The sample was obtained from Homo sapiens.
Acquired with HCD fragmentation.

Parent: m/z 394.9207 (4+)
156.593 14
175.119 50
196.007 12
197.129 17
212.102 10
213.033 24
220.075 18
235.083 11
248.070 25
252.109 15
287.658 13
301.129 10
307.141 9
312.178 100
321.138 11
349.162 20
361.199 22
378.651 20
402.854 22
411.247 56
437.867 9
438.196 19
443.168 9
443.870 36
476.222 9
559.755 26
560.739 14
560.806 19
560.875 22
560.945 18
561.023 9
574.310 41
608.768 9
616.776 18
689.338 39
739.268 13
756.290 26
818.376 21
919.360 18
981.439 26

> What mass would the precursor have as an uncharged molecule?
1575.654 Da; that is (m/z − 1.00728) times 4.

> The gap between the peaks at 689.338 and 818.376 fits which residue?
gap=129.038; residue=glutamate (E); residue mass=129.043

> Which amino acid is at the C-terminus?
Arginine [R].

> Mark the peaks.
175.12 is y1 +R | 312.18 is y2 +H | 156.59 is y2^2 | 411.25 is y3 +V | 574.31 is y4 +Y | 287.66 is y4^2 | 689.34 is y5 +D | 818.38 is y6 +E | 981.44 is y7 +Y | 559.76 is y8^2 +H | 616.78 is y9^2 +N | 443.87 is y10^3 +P | 248.07 is b2 +SC(cam) | 220.08 is a2 | 212.10 is internal PN | 252.11 is internal NH | 301.13 is internal HY | 349.16 is internal PNH | 756.29 is internal PNHYED

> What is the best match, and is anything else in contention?
SC(cam)PNHYEDYVHR
Confidence: 0.99
Not ruled out: none in contention